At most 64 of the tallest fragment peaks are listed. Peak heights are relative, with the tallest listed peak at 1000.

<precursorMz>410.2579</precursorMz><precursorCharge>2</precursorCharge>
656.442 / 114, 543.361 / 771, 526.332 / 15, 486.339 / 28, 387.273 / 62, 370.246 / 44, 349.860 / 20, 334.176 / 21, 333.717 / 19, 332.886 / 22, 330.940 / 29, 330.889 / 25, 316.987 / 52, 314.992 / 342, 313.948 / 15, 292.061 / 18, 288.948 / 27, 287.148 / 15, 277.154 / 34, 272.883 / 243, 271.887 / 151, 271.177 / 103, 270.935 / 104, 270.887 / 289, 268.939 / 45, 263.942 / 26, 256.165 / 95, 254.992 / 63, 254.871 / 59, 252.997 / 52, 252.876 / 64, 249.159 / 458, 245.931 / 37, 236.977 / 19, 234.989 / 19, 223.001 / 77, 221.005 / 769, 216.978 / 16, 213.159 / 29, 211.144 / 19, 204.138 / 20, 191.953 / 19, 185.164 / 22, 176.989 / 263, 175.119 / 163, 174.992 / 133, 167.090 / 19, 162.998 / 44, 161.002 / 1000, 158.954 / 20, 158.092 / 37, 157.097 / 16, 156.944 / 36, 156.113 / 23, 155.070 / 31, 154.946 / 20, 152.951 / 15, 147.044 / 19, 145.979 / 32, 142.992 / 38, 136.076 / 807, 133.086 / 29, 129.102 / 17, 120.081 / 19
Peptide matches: {"YIGVVLR": "98%"}
PTMs: none; Calculated monoisotopic mass: 818.5014 Da; Backbone bonds with an ion: 5 of 6; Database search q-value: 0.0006; Organism: Salpingoeca rosetta
Explained peaks:
175.12 y_1+
387.27 y_3+
486.34 y_4+
543.36 y_5+
656.44 y_6+
277.15 b_2+
334.18 b_3+
158.09 y_1-NH3+
271.18 y_2-NH3+
370.25 y_3-NH3+
526.33 y_5-NH3+
249.16 a_2+
256.17 internal GVV
136.08 imm. Y

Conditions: The peptides result from digestion with trypsin.